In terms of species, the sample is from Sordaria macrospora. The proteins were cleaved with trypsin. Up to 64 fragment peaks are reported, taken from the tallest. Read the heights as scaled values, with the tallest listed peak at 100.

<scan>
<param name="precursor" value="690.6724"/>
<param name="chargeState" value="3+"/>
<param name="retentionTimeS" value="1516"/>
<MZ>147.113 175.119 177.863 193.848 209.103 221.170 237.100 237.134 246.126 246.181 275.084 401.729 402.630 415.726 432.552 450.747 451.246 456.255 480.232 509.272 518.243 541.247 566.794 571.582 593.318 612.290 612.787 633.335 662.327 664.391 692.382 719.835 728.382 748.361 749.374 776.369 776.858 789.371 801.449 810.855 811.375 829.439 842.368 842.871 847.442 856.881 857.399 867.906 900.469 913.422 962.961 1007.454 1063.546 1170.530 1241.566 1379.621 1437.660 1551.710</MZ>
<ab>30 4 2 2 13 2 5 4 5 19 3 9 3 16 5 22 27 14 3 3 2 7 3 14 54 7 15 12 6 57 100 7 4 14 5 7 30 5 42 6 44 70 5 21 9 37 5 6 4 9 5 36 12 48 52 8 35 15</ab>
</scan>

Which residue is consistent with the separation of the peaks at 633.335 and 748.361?
The residue matching the gap of 115.026 is aspartate (D), residue mass 115.027.

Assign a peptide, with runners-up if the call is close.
{"RGIEHVHAYC(+57.02)VDNC(+57.02)LVK": "very high"}

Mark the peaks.
147.11 y1, 246.18 y2, 633.34 y5, 748.36 y6, 847.44 y7, 1007.45 y8, 1170.53 y9, 1241.57 y10, 456.26 b4, 593.32 b5, 692.38 b6, 829.44 b7, 900.47 b8, 450.75 b8^2+, 1063.55 b9, 612.29 b10^2+, 1437.66 b12, 1551.71 b13, 776.37 b13^2+, 664.39 a6, 801.45 a7, 209.10 HA internal, 237.13 HV internal